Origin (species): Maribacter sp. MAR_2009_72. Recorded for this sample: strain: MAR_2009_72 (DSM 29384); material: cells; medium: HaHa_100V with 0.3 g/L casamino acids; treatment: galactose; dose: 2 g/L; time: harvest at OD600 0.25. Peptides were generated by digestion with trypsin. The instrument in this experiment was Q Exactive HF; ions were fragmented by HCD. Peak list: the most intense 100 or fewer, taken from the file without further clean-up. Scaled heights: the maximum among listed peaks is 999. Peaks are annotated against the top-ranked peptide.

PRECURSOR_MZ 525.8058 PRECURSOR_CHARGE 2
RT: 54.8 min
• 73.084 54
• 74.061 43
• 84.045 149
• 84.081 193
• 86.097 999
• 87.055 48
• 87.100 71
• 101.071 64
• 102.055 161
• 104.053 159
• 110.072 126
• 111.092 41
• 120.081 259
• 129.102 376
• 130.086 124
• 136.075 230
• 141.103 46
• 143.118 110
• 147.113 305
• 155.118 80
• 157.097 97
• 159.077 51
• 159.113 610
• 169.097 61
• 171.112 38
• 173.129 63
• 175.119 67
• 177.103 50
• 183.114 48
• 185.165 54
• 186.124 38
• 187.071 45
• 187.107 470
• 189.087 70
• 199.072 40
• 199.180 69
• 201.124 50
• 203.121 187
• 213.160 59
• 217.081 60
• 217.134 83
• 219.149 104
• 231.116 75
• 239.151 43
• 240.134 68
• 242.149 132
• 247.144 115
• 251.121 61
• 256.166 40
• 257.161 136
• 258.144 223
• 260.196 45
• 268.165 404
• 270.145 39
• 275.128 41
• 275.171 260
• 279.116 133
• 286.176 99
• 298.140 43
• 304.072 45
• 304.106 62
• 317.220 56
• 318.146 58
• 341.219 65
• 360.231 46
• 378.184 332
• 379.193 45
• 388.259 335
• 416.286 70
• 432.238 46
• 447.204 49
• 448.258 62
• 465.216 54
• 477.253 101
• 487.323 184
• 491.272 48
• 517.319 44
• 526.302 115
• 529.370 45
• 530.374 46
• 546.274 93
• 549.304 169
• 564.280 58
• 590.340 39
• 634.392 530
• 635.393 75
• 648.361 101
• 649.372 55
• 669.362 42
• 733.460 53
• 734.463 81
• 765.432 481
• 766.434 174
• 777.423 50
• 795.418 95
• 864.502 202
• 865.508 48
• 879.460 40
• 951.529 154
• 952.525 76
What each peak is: [(84.045, "Q-NH3 immonium"), (84.081, "K-NH3 immonium"), (86.097, "L/I immonium"), (87.100, "L/I immonium M+1"), (101.071, "Q immonium"), (104.053, "M immonium"), (120.081, "F immonium"), (129.102, "y1-H2O"), (130.086, "y1-NH3"), (147.113, "y1"), (159.113, "a2"), (169.097, "b2-H2O"), (185.165, "internal-VI-CO"), (187.107, "b2"), (203.121, "internal-VM-CO"), (213.160, "internal-VI"), (219.149, "internal-FV-CO"), (231.116, "internal-VM"), (242.149, "internal-IQ"), (247.144, "internal-FV"), (251.121, "internal-MF-CO"), (257.161, "y2-H2O"), (258.144, "y2-NH3"), (268.165, "b3-H2O"), (275.171, "y2"), (279.116, "internal-MF"), (286.176, "b3"), (318.146, "internal-SVM"), (341.219, "internal-VIQ"), (360.231, "internal-FVI"), (378.184, "internal-VMF"), (388.259, "y3"), (465.216, "internal-SVMF"), (477.253, "internal-VMFV"), (487.323, "y4"), (491.272, "internal-MFVI"), (546.274, "b5-H2O"), (564.280, "b5"), (634.392, "y5"), (635.393, "y5 M+1"), (765.432, "y6"), (766.434, "y6 M+1"), (864.502, "y7"), (865.508, "y7 M+1"), (951.529, "y8"), (952.525, "y8 M+1")]
Proposed peptide: VSVMFVIQK
Confidence in the match: 99%
Other possibilities: nothing close
Modified residues: none
Precursor error: +2.6 ppm
Backbone bonds with an ion: 8 of 8
Measured neutral mass: 1049.597 Da
Residues whose order the peaks leave open: none